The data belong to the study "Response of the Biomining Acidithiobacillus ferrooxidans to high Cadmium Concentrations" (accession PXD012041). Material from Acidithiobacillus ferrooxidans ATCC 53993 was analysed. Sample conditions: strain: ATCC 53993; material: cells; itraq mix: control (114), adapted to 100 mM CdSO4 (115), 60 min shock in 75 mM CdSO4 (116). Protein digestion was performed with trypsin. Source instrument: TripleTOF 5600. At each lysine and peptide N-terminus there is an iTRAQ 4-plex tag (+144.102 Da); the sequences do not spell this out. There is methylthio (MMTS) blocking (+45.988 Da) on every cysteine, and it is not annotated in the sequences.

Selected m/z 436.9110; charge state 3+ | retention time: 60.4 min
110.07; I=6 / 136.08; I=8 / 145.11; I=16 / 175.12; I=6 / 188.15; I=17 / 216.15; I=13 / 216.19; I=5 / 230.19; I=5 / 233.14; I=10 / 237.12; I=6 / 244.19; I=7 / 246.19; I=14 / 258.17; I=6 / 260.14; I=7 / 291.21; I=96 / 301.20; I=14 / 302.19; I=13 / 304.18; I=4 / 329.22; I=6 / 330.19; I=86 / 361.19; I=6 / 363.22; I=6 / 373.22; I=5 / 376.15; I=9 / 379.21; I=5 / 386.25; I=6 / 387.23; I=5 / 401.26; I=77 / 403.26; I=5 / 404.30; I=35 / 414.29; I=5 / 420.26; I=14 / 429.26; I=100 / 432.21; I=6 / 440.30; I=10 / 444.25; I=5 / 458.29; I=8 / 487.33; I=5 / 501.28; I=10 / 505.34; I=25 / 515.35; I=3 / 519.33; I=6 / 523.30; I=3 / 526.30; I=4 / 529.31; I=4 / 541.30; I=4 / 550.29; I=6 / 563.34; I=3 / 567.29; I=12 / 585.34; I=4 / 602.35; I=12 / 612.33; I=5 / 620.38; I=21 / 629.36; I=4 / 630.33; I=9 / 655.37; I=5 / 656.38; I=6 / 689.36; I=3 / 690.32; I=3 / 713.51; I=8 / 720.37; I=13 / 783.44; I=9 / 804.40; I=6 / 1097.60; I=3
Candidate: ANVPYDTLK
Confidence: confident
Elemental formula: C54[13C]6H97N13[15N]2O17
Mass error: -16.6 ppm
Matched intensity: 61%
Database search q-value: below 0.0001
Organism: Acidithiobacillus ferrooxidans
Observed mass: 1307.711 Da
Residues the ladder does not order: none
Assigned peaks: [(136.08, "imm Y"), (188.15, "a(1)"), (216.15, "b(1)"), (291.21, "y(1)"), (302.19, "a(2)"), (330.19, "b(2)"), (401.26, "a(3)"), (404.30, "y(2)"), (429.26, "b(3)"), (487.33, "y(3)-H2O"), (505.34, "y(3)"), (526.30, "b(4)"), (620.38, "y(4)"), (689.36, "b(5)"), (783.44, "y(5)"), (804.40, "b(6)")]